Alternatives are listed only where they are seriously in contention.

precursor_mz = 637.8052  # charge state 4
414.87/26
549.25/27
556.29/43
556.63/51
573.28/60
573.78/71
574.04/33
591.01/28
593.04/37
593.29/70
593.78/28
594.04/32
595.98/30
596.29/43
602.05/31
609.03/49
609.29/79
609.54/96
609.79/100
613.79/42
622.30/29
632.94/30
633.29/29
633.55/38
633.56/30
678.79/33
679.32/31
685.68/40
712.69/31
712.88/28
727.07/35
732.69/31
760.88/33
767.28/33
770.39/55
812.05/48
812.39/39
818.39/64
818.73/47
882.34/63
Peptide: HETETPRPKDFLSKFYM(+15.99)GHDP
Conf.: possible
Close rivals: none close
Fragment matches: 549.25 [y(9)++], 556.29 [b(14)+++], 556.63 [b(14)+++ isotope], 596.29 [b(10)++], 633.29 [precursor-H2O++++], 633.55 [precursor-NH3++++], 679.32 [y(11)++], 760.88 [b(13)-H2O++], 882.34 [y(7)]

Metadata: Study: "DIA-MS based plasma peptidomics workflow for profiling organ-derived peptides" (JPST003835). Sampled organism(s): Mus musculus. Sample details: material: hippocampus; extract: endogenous peptide extract. Keep in mind that nobody digested this sample with a protease before measuring it. The instrument was timsTOF HT.